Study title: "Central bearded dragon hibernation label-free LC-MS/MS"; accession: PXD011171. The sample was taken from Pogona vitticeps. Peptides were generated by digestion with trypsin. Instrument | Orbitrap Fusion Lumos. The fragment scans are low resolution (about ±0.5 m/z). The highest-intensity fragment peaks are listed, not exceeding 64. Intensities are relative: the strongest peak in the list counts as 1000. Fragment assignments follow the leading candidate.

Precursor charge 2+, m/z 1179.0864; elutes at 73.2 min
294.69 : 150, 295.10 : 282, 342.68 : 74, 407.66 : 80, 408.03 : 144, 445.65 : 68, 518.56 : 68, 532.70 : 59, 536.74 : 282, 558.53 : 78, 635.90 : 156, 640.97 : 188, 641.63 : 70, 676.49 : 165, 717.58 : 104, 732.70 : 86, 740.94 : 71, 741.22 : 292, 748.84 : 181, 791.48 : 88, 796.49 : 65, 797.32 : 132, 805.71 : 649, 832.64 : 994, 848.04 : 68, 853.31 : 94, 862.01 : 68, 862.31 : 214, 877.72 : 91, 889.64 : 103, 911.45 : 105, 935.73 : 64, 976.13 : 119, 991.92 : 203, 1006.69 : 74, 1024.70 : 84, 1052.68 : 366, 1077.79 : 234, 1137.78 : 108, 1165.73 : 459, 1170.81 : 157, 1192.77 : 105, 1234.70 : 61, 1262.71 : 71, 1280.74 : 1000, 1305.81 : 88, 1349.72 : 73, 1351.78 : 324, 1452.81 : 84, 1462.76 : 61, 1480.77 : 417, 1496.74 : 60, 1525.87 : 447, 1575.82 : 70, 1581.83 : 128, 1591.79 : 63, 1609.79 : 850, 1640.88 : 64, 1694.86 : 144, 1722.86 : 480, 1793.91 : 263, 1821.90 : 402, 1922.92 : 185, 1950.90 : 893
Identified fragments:
407.66 → y3+
536.74 → y4+
748.84 → y6+
877.72 → y7+
1006.69 → y8+
1077.79 → y9+
1192.77 → y10+
1305.81 → y11+
1525.87 → y13+
1640.88 → y14+
991.92 → y17++
717.58 → b6+
832.64 → b7+
889.64 → b8+
1052.68 → b9+
1165.73 → b10+
1280.74 → b11+
640.97 → b11++
1351.78 → b12+
676.49 → b12++
1480.77 → b13+
741.22 → b13++
1609.79 → b14+
805.71 → b14++
1722.86 → b15+
862.31 → b15++
1821.90 → b16+
1950.90 → b17+
976.13 → b17++
518.56 → y4-H2O+
1262.71 → b11-H2O+
1462.76 → b13-H2O+
1591.79 → b14-H2O+
1024.70 → a9+
1137.78 → a10+
1452.81 → a13+
1581.83 → a14+
1793.91 → a16+
1694.86 → y15-NH3+ or a15+
Assignment: IFDRNADGYLDAEELVEIFK (very high)
Molecular formula: C107H161N25O35
Mass error: -0.2 ppm
Matched intensity: 81%
Source protein: Calglandulin (TNNC2, A0A6J0URS6)
Residues: 179-198
Organism: Pogona vitticeps
Neutral mass: 2356.158 Da
Order not fixed by the main ion series: I1-D3, R4-A6, I18-K20